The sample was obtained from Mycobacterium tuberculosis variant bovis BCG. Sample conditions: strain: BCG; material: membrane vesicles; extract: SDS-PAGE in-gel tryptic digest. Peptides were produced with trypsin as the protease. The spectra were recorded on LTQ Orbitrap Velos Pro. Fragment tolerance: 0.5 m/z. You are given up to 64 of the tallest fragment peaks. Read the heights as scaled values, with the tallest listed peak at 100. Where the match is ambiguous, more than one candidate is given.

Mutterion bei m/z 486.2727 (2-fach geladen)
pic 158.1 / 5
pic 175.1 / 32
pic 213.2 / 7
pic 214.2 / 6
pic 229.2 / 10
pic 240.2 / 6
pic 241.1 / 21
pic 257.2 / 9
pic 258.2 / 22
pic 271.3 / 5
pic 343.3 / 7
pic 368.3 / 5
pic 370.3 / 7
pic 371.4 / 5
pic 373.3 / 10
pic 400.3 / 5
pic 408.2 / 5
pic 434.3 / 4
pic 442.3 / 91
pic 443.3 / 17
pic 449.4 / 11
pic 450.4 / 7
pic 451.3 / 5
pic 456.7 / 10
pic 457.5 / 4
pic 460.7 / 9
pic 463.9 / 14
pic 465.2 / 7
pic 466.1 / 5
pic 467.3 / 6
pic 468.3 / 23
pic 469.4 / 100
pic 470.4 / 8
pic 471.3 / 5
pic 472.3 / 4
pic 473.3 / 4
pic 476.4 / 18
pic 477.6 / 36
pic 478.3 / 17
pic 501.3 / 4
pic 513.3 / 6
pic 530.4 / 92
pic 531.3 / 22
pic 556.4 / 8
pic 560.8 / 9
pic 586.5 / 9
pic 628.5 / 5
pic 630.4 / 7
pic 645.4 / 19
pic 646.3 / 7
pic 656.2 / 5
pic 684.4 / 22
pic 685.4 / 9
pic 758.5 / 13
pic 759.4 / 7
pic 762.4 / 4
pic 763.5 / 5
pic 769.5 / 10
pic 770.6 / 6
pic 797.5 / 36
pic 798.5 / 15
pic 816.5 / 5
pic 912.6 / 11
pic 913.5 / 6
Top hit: (+57.02)-RIDNQLR, 75%; (+57.02)-RLDNQLR, 10%
These differ only by I and L, which have the same mass.
Precursor neutral mass: 970.531 Da
Explained peaks, taking the likeliest candidate:
y1-17: 158.1
y1: 175.1
b1: 214.2
y2-17: 271.3
b3: 442.3
b3+i: 443.3
prec-18(2+): 477.6
y4-17: 513.3
y4: 530.4
y4+i: 531.3
b4: 556.4
y5: 645.4
y5+i: 646.3
b5: 684.4
b5+i: 685.4
y6: 758.5
y6+i: 759.4
a6: 769.5
b6: 797.5
b6+i: 798.5